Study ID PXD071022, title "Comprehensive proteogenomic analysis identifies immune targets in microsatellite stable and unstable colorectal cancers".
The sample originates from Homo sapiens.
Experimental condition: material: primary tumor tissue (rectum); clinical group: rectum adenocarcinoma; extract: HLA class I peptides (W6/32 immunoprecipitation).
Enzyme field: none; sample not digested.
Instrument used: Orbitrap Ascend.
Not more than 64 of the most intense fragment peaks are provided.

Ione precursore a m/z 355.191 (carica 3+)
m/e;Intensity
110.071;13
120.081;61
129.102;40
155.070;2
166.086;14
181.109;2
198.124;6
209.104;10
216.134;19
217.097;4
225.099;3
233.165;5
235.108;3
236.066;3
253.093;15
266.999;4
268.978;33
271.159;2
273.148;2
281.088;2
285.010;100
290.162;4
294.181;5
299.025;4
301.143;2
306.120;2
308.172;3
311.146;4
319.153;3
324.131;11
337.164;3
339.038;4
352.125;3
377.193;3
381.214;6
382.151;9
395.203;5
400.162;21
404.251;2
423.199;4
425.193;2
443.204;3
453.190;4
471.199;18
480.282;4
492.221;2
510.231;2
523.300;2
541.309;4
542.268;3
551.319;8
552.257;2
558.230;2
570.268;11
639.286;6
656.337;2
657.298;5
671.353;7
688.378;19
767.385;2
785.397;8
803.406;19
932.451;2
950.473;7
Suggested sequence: LFDHAVSKF
How sure: 99%
Modified residues: none | Monoisotopic mass: 1062.5498 Da | Bonds covered: 8 of 8 | From protein: Long-chain-fatty-acid--CoA ligase 4 (ACSL4, O60488) | Location: 82-90 | Species: Homo sapiens | Residues the ladder does not order: none
Peak assignments: immonium H at 110.07, immonium F at 120.08, y1 at 166.09, a2 at 233.17, y2 at 294.18, int(HAV) at 308.17, int(DHA) at 324.13, y3 at 381.21, int(HAVS) at 395.20, int(FDH) at 400.16, int(DHAV) at 423.20, int(FDHA) at 471.20, y4 at 480.28, y5 at 551.32, y6-NH3 at 671.35, y6 at 688.38, y7-H2O at 785.40, y7 at 803.41, y8 at 950.47